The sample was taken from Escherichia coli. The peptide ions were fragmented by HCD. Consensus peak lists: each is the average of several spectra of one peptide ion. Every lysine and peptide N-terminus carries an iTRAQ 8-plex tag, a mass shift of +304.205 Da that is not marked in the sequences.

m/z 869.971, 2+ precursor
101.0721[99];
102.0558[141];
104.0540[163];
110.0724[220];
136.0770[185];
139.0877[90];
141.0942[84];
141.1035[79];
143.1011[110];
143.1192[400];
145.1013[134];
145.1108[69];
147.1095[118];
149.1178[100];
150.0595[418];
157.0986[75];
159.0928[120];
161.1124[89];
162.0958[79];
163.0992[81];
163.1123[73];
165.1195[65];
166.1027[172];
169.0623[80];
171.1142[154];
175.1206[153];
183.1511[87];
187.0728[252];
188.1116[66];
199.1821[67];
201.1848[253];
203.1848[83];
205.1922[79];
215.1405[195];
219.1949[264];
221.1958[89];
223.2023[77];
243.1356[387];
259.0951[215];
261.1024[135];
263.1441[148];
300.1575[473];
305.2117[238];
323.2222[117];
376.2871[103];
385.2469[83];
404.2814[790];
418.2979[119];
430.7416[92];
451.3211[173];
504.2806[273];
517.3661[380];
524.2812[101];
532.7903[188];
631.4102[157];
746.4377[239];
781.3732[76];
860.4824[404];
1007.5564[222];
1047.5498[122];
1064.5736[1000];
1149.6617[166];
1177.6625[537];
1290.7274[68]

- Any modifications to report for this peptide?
  Nope.

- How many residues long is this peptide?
  The peptide has 13 residues.

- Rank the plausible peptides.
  {"VINDNFGIIEGLM": 0.99}

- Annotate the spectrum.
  {"imm(E)": 102.0558, "imm(M)": 104.0540, "y1": 150.0595, "y2": 263.1441, "IEG internal": 300.1575, "whole tag": 305.2117, "a1": 376.2871, "b1": 404.2814, "b2": 517.3661, "b3": 631.4102, "b4": 746.4377, "b5": 860.4824, "b6": 1007.5564, "b7-NH3": 1047.5498, "b7": 1064.5736, "a8": 1149.6617, "b8": 1177.6625, "b9": 1290.7274}

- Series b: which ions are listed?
  b1, b2, b3, b4, b5, b6, b7, b8 and b9.